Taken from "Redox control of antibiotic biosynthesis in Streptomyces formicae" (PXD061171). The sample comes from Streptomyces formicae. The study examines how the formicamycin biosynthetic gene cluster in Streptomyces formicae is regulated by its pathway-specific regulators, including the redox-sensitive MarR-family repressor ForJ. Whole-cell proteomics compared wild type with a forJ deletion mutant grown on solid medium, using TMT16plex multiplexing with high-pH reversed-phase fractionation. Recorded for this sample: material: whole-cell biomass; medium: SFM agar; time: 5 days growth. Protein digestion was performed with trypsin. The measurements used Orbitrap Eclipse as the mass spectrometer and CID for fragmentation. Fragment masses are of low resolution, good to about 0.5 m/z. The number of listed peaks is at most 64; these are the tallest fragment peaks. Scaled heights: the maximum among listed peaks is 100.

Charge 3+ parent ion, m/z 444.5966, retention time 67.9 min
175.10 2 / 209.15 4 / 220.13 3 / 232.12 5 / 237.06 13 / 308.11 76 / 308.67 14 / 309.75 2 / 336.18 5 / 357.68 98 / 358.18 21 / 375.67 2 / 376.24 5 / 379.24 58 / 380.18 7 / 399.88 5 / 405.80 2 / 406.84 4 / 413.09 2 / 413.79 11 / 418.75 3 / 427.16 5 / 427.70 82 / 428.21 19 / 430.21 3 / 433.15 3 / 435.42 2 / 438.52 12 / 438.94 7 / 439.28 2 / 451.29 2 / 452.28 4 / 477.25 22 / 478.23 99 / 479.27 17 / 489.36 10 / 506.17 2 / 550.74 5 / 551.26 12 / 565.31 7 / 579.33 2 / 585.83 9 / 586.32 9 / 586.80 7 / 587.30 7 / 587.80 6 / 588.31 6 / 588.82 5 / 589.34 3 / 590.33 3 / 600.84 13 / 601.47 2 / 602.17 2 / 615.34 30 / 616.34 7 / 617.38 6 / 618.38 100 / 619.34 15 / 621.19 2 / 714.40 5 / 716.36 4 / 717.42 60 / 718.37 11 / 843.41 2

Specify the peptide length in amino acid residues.
The peptide is 9 residues long.

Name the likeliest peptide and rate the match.
1. [+304.2071]-ALEVHVFGR, probability 99%

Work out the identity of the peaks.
{"y1": 175.10, "y2": 232.12, "y3": 379.24, "y4": 478.23, "y5": 615.34, "y5²⁺": 308.11, "y6": 714.40, "y6²⁺": 357.68, "y7": 843.41, "b1": 376.24, "b2": 489.36, "b3": 618.38, "b4": 717.42, "b5²⁺": 427.70, "b6²⁺": 477.25, "b7²⁺": 551.26, "b8²⁺": 579.33, "prec-H2O³⁺": 438.52, "y3 isotope": 380.18, "y4 isotope": 479.27, "y5 isotope": 616.34, "b3 isotope": 619.34, "b4 isotope": 718.37}

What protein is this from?
ferredoxin--NADP(+) reductase (KY5_0475c, A0A291Q1U0), residues 190 to 198.